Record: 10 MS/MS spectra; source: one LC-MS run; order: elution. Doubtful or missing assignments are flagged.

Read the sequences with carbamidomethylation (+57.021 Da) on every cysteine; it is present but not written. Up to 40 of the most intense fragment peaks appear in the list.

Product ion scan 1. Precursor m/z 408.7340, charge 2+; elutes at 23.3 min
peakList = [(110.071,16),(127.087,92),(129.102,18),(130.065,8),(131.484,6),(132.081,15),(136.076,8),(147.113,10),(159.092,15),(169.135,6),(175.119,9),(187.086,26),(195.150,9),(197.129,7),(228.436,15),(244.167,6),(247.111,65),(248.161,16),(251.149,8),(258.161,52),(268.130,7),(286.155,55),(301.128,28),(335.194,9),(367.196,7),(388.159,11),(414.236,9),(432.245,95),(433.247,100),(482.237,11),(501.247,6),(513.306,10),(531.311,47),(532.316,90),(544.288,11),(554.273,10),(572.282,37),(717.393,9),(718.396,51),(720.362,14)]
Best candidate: VWVPSTK (confidence 99%)
Modified residues: none
Protein match: Myosin-9 (Myh9, Q62812)
Fragment assignments:
147.113,y1
248.161,y2
335.194,y3
432.245,y4
531.311,y5
717.393,y6
286.155,b2
129.102,y1-H2O
414.236,y4-H2O
513.306,y5-H2O
258.161,a2
159.092,Imm-W

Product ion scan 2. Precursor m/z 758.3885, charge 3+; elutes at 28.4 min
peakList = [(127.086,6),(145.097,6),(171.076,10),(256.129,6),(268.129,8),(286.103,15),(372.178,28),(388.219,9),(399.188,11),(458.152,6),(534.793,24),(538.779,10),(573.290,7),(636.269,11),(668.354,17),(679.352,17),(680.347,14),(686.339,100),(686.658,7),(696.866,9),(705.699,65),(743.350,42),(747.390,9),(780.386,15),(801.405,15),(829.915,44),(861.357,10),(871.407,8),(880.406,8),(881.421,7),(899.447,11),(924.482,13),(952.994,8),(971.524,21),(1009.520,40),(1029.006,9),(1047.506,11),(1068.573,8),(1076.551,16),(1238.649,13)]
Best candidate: TGPP[Oxidation]GPSGITGPP[Oxidation]GPP[Oxidation]GAAGKEGIR (confidence 40%)
Fragment assignments:
971.524,y10
1068.573,y11
534.793,y11++
1238.649,y13
668.354,y14++
696.866,y15++
747.390,y16++
924.482,y20++
952.994,y21++
1009.520,y22++
705.699,y23+++
256.129,b3
780.386,b9
268.129,GPP[Oxidation] internal

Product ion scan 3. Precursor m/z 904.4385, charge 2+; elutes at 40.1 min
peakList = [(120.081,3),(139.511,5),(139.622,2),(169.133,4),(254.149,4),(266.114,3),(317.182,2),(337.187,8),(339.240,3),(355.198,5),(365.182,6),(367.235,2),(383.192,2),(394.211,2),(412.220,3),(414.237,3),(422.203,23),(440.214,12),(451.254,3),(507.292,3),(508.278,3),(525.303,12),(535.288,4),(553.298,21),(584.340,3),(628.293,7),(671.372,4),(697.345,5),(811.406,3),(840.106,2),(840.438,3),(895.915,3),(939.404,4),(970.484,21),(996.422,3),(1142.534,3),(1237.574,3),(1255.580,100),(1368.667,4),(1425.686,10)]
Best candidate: EGPVGIP[Oxidation]GDP[Oxidation]GESGPIGP[Oxidation]K (confidence 70%)
Fragment assignments:
317.182,y3
584.340,y6
671.372,y7
970.484,y10
1142.534,y12
1255.580,y13
628.293,y13++
1368.667,y14
1425.686,y15
811.406,y17++
383.192,b4
440.214,b5
553.298,b6
1237.574,y13-H2O
266.114,b3-H2O
365.182,b4-H2O
422.203,b5-H2O
535.288,b6-H2O
355.198,a4
412.220,a5
525.303,a6
254.149,GPV internal
367.235,PVGI internal

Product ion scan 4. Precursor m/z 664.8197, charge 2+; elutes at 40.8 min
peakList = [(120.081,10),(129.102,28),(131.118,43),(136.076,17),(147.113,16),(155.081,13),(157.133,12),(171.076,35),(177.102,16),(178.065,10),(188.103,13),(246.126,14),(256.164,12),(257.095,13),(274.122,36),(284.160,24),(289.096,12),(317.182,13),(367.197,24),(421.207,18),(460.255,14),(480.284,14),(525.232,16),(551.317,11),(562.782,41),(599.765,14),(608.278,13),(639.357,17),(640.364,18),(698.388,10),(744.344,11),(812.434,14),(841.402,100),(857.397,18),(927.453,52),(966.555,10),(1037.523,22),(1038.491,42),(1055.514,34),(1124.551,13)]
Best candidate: LCQN[Deamidated]NFALGYK (confidence 95%)
Modified residues: deamidation on N4
Protein match: Non-selective voltage-gated ion channel VDAC3 (Vdac3, Q9R1Z0)
Fragment assignments:
147.113,y1
367.197,y3
480.284,y4
551.317,y5
698.388,y6
812.434,y7
927.453,y8
1055.514,y9
608.278,y10++
274.122,b2
129.102,y1-H2O
1038.491,y9-NH3
599.765,y10-NH3++
246.126,a2
120.081,Imm-F
136.076,Imm-Y

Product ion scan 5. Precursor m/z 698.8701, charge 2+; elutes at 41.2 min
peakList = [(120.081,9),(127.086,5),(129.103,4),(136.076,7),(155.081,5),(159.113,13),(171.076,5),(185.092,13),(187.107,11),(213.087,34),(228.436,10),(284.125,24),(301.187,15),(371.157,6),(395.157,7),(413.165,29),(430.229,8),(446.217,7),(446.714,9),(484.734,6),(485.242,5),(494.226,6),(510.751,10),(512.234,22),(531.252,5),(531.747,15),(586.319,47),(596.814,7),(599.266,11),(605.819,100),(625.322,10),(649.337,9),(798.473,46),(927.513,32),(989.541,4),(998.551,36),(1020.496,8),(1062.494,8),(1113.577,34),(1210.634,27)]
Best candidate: VSPDAEVIGVEGPK (confidence 99%)
Modified residues: none
Protein match: Collagen alpha-1(I) chain (Col1a1, P02454)
Fragment assignments:
301.187,y3
430.229,y4
586.319,y6
798.473,y8
927.513,y9
998.551,y10
1113.577,y11
1210.634,y12
605.819,y12++
649.337,y13++
187.107,b2
599.266,b6
129.103,y1-H2O
596.814,y12-H2O++
159.113,a2
127.086,GP-CO internal
155.081,GP internal
185.092,SP internal
213.087,PD internal
284.125,PDA internal
371.157,SPDA internal
413.165,PDAE internal
512.234,PDAEV internal
625.322,PDAEVI internal

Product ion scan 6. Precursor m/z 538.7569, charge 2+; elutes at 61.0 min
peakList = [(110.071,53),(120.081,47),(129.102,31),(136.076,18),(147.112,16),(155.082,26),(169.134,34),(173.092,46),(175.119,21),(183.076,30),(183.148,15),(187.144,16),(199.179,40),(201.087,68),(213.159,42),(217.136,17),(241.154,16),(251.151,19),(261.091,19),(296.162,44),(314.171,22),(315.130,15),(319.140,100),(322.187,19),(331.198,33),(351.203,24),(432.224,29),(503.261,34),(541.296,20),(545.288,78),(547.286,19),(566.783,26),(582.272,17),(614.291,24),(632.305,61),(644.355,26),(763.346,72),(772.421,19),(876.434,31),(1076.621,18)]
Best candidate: EALMEALHY (confidence 99%)
Modified residues: none
Protein match: Exportin-1 (Xpo1, Q80U96)
Fragment assignments:
319.140,y2
432.224,y3
503.261,y4
632.305,y5
763.346,y6
876.434,y7
201.087,b2
314.171,b3
614.291,y5-H2O
183.076,b2-H2O
296.162,b3-H2O
173.092,a2
251.151,LH internal
261.091,ME internal
322.187,ALH internal
110.071,Imm-H
136.076,Imm-Y

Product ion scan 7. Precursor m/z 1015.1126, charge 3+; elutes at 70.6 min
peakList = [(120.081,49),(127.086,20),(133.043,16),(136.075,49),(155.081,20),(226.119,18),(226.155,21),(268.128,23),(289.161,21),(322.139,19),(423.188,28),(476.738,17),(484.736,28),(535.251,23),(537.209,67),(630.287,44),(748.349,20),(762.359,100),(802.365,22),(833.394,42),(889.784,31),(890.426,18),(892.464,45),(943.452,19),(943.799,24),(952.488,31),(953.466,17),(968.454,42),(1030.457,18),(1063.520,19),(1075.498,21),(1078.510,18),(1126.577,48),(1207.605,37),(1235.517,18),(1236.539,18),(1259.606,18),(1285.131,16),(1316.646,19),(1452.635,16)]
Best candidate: TGYTPDITGTACVDLNECNQAPKPCNF (confidence 90%)
Modified residues: only the fixed ones
Protein match: Fibrillin-1 (Fbn1, A6HPX0)
Fragment assignments:
537.209,y4
762.359,y6
833.394,y7
1075.498,y9
1235.517,y10
322.139,b3
423.188,b4
748.349,b7
1078.510,b11
1452.635,b14
120.081,Imm-F
133.043,Imm-C(cam)
136.075,Imm-Y

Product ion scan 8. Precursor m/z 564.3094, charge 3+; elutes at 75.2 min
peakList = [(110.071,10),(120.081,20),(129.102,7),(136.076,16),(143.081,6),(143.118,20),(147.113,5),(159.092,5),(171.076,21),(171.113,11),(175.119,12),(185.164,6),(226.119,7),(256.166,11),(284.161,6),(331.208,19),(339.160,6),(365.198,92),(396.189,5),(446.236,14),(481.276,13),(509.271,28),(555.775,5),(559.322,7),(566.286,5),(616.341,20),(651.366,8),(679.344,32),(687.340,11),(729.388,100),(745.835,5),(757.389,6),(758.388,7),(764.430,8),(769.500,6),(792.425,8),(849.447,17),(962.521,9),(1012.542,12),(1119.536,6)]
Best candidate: GLP[Oxidation]GPAGLP[Oxidation]GIP[Oxidation]GIDGVR (confidence 70%)
Fragment assignments:
175.119,y1
331.208,y3
446.236,y4
559.322,y5
616.341,y6
729.388,y7
365.198,y7++
1012.542,y10
171.113,b2
284.161,b3
509.271,b6
792.425,b9
849.447,b10
962.521,b11
143.118,a2
256.166,a3
481.276,a6
764.430,a9
143.081,P[Oxidation]G-CO internal
171.076,P[Oxidation]G internal
226.119,GPA internal
396.189,P[Oxidation]GPAG internal

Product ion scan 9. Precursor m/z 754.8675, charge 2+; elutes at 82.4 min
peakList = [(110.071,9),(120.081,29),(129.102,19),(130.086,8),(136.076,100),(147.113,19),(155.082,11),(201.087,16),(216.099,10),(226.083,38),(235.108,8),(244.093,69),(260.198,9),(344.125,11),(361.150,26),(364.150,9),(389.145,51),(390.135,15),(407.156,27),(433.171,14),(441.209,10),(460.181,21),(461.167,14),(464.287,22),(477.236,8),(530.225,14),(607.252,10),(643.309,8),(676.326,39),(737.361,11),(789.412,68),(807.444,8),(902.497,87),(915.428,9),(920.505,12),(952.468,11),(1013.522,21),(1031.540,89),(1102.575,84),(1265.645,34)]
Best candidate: ENYAELLD[Dehydrated]DGFLK (confidence 45%); else ENYAELLDD[Dehydrated]GFLK (confidence 45%)
Localization is not certain.
Fragment assignments under the best match:
147.113,y1
260.198,y2
464.287,y4
676.326,y6
789.412,y7
902.497,y8
1031.540,y9
1102.575,y10
1265.645,y11
244.093,b2
407.156,b3
129.102,y1-H2O
130.086,y1-NH3
1013.522,y9-H2O
226.083,b2-H2O
389.145,b3-H2O
460.181,b4-H2O
461.167,b4-NH3
216.099,a2
201.087,AE internal
235.108,YA internal
364.150,YAE internal
477.236,YAEL internal
120.081,Imm-F
136.076,Imm-Y

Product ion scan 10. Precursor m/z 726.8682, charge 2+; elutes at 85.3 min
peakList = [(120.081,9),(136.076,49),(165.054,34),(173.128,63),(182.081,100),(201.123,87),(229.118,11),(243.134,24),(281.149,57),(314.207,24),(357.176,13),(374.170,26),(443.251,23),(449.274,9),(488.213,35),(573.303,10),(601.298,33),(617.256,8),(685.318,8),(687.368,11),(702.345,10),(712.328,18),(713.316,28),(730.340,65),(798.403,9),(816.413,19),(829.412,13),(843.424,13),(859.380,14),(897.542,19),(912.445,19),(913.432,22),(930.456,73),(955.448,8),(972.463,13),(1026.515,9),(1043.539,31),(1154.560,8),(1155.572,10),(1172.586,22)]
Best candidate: TVIEPFENIEVY (confidence 99%)
Modified residues: none
Protein match: Ectonucleotide pyrophosphatase/phosphodiesterase family member 3 (Enpp3, P97675)
Fragment assignments:
182.081,y1
281.149,y2
913.432,y7
201.123,b2
314.207,b3
443.251,b4
687.368,b6
816.413,b7
930.456,b8
1043.539,b9
1172.586,b10
798.403,b7-H2O
912.445,b8-H2O
1026.515,b9-NH3
173.128,a2
229.118,EV internal
243.134,IE internal
357.176,ENI internal
374.170,EPF internal
488.213,PFEN internal
601.298,PFENI internal
730.340,PFENIE internal
120.081,Imm-F
136.076,Imm-Y

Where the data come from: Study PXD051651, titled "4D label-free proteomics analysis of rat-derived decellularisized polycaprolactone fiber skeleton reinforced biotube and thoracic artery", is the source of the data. Sampled organism(s): Rattus norvegicus. Sample conditions: material: decellularized polycaprolactone fiber reinforced biotube. Protease used: trypsin. The instrument was Orbitrap Fusion, and the fragmentation method was HCD.